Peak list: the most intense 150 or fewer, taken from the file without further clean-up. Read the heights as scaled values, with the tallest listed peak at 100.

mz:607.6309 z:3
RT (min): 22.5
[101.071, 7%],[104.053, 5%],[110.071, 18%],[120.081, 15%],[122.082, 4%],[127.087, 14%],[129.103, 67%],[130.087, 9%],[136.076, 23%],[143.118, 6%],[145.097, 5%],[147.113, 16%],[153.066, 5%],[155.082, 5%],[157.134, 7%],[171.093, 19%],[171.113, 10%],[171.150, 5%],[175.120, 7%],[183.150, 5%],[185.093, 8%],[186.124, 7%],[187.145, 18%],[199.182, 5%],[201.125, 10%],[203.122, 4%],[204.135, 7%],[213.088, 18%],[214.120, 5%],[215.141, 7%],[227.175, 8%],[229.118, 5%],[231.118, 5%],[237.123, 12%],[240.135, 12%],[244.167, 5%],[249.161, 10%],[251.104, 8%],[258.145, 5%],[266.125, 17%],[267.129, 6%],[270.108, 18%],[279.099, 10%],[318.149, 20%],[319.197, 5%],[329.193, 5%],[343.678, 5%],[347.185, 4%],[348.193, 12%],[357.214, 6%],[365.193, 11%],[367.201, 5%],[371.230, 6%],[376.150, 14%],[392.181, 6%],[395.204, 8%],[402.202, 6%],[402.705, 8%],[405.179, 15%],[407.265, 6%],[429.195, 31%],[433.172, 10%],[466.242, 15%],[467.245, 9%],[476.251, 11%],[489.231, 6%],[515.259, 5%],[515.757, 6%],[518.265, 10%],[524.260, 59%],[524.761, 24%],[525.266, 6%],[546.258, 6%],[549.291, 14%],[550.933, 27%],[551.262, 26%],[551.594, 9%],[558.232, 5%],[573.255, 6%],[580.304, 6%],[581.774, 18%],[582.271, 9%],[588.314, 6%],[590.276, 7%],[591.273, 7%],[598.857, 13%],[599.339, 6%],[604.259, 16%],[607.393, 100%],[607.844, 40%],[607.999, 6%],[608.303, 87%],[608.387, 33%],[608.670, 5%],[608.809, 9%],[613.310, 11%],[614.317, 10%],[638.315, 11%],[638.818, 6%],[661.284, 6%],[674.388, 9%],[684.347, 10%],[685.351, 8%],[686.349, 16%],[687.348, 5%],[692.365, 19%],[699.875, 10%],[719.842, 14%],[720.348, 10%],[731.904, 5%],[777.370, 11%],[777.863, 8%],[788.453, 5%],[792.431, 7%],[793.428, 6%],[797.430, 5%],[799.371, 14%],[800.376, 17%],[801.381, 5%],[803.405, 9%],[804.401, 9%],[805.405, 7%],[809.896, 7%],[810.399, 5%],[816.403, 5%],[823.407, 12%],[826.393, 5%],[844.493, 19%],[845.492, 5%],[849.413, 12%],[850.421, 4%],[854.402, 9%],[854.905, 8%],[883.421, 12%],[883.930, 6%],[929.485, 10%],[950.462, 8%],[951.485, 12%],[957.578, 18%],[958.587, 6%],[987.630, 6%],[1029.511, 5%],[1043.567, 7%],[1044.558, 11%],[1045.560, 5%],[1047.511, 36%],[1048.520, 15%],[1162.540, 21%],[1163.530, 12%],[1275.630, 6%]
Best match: IGPDYIDPTYHTEATK (99%)
PTMs: none; Chemical formula: C82H121N19O28; Theoretical neutral mass: 1819.8628 Da; Precursor error: +4.4 ppm; Stretches of unproven order: T12-E13, A14-T15
Labelled peaks: y1 at 147.113; y3 at 319.197; y5 at 549.291; y6 at 686.349; y6++ at 343.678; y7 at 849.413; y8 at 950.462; y9 at 1047.511; y9++ at 524.260; y10 at 1162.540; y10++ at 581.774; y11 at 1275.630; y11++ at 638.315; y12++ at 719.842; y13++ at 777.370; y15++ at 854.402; b2 at 171.113; b5 at 546.258; y1-H2O at 129.103; y1-NH3 at 130.087; y9-H2O at 1029.511; y9-H2O++ at 515.259; y10-NH3++ at 573.255; a2 at 143.118; a5 at 518.265; internal GPD at 270.108; internal PDY at 376.150; internal DYI at 392.181; internal GPDY at 433.172; internal PDYID at 604.259; H immonium at 110.071; Y immonium at 136.076; y9-H2O++ iso1 at 515.757; y9++ iso1 at 524.761; y9++ iso2 at 525.266; y10++ iso1 at 582.271; y11++ iso1 at 638.818; y6 iso1 at 687.348; y12++ iso1 at 720.348; y7 iso1 at 850.421; y15++ iso1 at 854.905; y9 iso1 at 1048.520

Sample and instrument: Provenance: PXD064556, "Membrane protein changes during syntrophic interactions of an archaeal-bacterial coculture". The study's record names Nitratidesulfovibrio vulgaris str. Hildenborough and Methanococcus maripaludis S2. Conditions of this sample: treatment: monoculture; material: whole cells; medium: CCMA medium, anaerobic, 37 °C; time: stationary phase. Protein digestion was performed with trypsin. Measured on Orbitrap Exploris 480 (HCD).